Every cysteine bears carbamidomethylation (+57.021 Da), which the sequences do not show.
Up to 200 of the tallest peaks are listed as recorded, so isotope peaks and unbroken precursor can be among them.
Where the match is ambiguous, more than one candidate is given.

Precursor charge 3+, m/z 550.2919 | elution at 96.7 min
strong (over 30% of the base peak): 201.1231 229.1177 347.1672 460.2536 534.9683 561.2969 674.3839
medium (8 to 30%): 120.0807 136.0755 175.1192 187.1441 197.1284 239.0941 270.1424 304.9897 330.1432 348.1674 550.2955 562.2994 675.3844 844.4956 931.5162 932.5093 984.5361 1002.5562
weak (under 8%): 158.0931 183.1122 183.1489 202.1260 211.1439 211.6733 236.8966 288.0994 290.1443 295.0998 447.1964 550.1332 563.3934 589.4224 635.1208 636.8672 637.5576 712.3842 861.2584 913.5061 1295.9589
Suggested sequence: DLMSSLASGLLTIGDR
Estimated confidence: confident
Chemical formula: C69H121N19O25S; Theoretical neutral mass: 1647.8502 Da; Matched intensity: 64%; Bonds covered: 11 of 15
Peak assignments: {"158.0931": "y1-NH3", "175.1192": "y1", "201.1231": "a2", "202.1260": "a2 13C", "229.1177": "b2", "290.1443": "y2", "330.1432": "y3-NH3", "347.1672": "y3", "348.1674": "y3 13C", "447.1964": "b4", "460.2536": "y4", "561.2969": "y5", "562.2994": "y5 13C", "674.3839": "y6", "675.3844": "y6 13C", "844.4956": "y8", "913.5061": "y9-H2O", "931.5162": "y9", "984.5361": "y10-H2O", "1002.5562": "y10"}

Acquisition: Protein digestion was performed with trypsin. Instrument and fragmentation method: Q Exactive HF-X, HCD.